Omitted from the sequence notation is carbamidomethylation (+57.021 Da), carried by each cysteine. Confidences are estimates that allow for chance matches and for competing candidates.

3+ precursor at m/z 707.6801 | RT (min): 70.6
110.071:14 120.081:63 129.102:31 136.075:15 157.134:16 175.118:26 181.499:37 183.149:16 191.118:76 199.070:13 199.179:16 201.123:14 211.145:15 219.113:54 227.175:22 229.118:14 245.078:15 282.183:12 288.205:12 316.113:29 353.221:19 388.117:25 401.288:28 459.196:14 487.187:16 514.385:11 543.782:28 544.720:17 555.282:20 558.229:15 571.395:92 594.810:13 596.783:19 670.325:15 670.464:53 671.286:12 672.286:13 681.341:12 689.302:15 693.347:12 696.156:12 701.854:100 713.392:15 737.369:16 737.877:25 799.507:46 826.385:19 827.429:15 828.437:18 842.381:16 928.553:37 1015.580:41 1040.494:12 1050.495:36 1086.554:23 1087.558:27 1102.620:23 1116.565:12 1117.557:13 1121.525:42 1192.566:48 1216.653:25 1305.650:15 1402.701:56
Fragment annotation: 175.118 -> y1, 288.205 -> y2, 401.288 -> y3, 571.395 -> y5, 670.464 -> y6, 799.507 -> y7, 928.553 -> y8, 1015.580 -> y9, 1102.620 -> y10, 1216.653 -> y11, 689.302 -> b6, 388.117 -> b3-NH3, 487.187 -> b4-NH3, 558.229 -> b5-NH3, 671.286 -> b6-H2O
Suggested sequence: QM[Oxidation]EVANSENSSEEVGILLR (0.90)
Modified residues: oxidation on M2
Formula: C86H145N25O35S
Explained intensity: 28%
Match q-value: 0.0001
Protein match: Peptidase, M28 family protein (TGME49_225850, S8F0T7)
Neutral mass: 2120.018 Da

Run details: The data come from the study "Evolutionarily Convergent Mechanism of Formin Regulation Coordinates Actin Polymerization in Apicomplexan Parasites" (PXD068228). The sample was prepared from Toxoplasma gondii ME49. Sample details: strain: ME49; extract: in-gel tryptic digest. Cleaved with trypsin. MS/MS acquired on Orbitrap Eclipse.